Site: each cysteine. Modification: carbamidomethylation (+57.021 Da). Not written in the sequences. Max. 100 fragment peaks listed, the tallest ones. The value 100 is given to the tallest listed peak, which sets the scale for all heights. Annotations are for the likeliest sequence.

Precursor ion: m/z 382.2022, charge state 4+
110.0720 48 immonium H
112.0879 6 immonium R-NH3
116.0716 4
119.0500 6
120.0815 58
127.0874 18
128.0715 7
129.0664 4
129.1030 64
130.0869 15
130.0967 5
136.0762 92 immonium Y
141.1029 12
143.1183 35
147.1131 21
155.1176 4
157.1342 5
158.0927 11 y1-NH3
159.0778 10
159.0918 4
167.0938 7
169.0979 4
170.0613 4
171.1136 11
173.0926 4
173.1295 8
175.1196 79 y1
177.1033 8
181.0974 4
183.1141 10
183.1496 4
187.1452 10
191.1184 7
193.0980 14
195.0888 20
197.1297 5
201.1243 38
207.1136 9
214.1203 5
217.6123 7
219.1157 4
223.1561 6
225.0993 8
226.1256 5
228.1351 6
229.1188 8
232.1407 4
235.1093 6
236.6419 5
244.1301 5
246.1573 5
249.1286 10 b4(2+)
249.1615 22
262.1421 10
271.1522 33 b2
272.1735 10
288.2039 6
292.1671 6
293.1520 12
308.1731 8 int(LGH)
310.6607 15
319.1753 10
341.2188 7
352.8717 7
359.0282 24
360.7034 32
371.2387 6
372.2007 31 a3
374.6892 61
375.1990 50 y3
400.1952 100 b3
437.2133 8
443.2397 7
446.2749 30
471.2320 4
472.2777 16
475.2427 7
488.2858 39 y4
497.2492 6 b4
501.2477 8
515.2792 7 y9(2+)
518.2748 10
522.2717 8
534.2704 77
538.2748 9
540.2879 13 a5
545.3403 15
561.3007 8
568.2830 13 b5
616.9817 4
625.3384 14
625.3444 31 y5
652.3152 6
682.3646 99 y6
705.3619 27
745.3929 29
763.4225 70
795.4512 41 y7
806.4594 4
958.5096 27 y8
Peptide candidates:
1) RNEPAYLGHIAER (almost certain)
Calculated monoisotopic mass: 1524.7797 Da | Intensity explained: 40% | Bonds covered: 10 of 12 | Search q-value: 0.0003 | Neutral mass: 1524.780 Da | Order not fixed by the main ion series: R1-N2, A11-E12

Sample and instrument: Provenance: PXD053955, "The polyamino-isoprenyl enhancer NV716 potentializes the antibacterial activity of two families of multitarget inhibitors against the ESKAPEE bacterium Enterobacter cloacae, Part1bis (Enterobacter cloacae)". Sample organism: Enterobacter cloacae. Cleaved with trypsin. The experiment used Q Exactive Plus as its mass spectrometer. Note that fragments of known charge are reported as if singly charged.